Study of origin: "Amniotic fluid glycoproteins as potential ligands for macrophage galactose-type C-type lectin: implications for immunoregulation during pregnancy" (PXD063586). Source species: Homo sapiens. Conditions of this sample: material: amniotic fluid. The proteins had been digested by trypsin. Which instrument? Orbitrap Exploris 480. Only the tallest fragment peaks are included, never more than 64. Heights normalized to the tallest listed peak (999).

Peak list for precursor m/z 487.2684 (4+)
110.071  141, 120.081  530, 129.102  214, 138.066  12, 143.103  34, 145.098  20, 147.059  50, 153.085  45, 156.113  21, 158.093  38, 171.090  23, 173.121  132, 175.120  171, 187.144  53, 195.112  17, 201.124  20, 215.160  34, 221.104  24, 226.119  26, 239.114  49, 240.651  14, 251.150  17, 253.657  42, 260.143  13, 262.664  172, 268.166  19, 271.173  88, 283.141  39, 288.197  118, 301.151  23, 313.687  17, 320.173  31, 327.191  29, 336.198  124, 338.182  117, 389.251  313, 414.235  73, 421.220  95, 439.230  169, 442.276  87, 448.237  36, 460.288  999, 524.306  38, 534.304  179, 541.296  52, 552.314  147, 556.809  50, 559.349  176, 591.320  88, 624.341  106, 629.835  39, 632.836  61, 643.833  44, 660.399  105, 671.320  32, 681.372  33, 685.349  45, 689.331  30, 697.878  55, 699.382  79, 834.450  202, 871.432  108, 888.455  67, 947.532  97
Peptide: SLHTLFGDKLC[+71.0371]TVATLR [90%]
Modified residues: propionamide on C11
Error: -0.5 ppm
Protein match: Albumin (ALB, P02768)
Location: 89-105
Taxon: Homo sapiens
Neutral mass: 1945.044 Da
Residues whose order the peaks leave open: S1-L2, G7-D8, T12-V13, T15-L16
Matched peaks:
110.071  141 <Imm-H>, 120.081  530 <Imm-F>, 129.102  214 <n/a>, 138.066  12 <n/a>, 143.103  34 <n/a>, 145.098  20 <n/a>, 147.059  50 <n/a>, 153.085  45 <n/a>, 156.113  21 <n/a>, 158.093  38 <y1-17>, 171.090  23 <n/a>, 173.121  132 <n/a>, 175.120  171 <y1>, 187.144  53 <n/a>, 195.112  17 <n/a>, 201.124  20 <b2>, 215.160  34 <n/a>, 221.104  24 <int HT-18>, 226.119  26 <n/a>, 239.114  49 <int HT>, 240.651  14 <n/a>, 251.150  17 <int LH>, 253.657  42 <n/a>, 260.143  13 <n/a>, 262.664  172 <n/a>, 268.166  19 <n/a>, 271.173  88 <y2-17>, 283.141  39 <n/a>, 288.197  118 <n/a>, 301.151  23 <int GDK>, 313.687  17 <n/a>, 320.173  31 <b3-18>, 327.191  29 <n/a>, 336.198  124 <n/a>, 338.182  117 <b3>, 389.251  313 <y3>, 414.235  73 <int GDKL>, 421.220  95 <b4-18>, 439.230  169 <b4>, 442.276  87 <y4-18>, 448.237  36 <n/a>, 460.288  999 <y4>, 524.306  38 <n/a>, 534.304  179 <b5-18>, 541.296  52 <n/a>, 552.314  147 <b5>, 556.809  50 <b10^2+>, 559.349  176 <n/a>, 591.320  88 <b16^3+>, 624.341  106 <y11^2+>, 629.835  39 <n/a>, 632.836  61 <n/a>, 643.833  44 <b11^2+>, 660.399  105 <y6>, 671.320  32 <n/a>, 681.372  33 <b6-18>, 685.349  45 <b12-18^2+>, 689.331  30 <n/a>, 697.878  55 <y12^2+>, 699.382  79 <b6>, 834.450  202 <y7>, 871.432  108 <b8>, 888.455  67 <n/a>, 947.532  97 <y8>